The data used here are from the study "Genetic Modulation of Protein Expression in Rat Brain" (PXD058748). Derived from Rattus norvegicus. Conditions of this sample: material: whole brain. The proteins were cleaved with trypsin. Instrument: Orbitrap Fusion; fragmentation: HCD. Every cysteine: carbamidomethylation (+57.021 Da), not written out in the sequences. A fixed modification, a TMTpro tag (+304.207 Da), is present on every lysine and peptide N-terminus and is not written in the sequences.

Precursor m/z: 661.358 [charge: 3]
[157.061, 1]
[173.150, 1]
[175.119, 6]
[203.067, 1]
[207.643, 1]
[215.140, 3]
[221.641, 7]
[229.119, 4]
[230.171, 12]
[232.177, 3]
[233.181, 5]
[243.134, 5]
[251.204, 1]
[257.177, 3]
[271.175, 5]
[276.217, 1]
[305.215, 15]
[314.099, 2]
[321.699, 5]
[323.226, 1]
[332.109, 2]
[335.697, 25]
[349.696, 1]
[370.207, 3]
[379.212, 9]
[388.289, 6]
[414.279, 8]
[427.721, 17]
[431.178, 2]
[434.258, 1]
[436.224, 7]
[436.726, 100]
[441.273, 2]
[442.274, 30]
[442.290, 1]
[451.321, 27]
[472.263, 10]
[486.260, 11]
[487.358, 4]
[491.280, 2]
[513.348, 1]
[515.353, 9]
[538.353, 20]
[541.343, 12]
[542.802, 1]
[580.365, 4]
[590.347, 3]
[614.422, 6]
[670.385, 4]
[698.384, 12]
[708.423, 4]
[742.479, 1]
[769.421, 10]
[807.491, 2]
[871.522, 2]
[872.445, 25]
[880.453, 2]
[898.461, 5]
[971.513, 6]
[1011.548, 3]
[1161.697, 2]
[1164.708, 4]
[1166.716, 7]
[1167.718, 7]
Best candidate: HVESDVLEACSK 99%
Elemental formula: C72[13C]14H142N18[15N]4O28S
Share of listed intensity explained: 75%
Cleavages seen: 11 of 11
Protein: Cohesin subunit SA (Stag1, A0A8I6ADB5)
Measured neutral mass: 1981.052 Da
Stretches of unproven order: none
Fragment annotation: {"451.321": "y1+", "538.353": "y2+", "698.384": "y3+", "349.696": "y3++", "769.421": "y4+", "898.461": "y5+", "1011.548": "y6+", "442.274": "b1+", "221.641": "b1++", "541.343": "b2+", "271.175": "b2++", "670.385": "b3+", "335.697": "b3++", "379.212": "b4++", "872.445": "b5+", "436.726": "b5++", "971.513": "b6+", "486.260": "b6++", "542.802": "b7++", "880.453": "y5-H2O+", "370.207": "b4-H2O++", "427.721": "b5-H2O++", "414.279": "a1+", "513.348": "a2+", "203.067": "internal SD", "215.140": "internal LE-CO", "229.119": "internal VE", "243.134": "internal LE", "314.099": "internal ESD-H2O", "332.109": "internal ESD", "431.178": "internal VESD", "305.215": "cleaved tag"}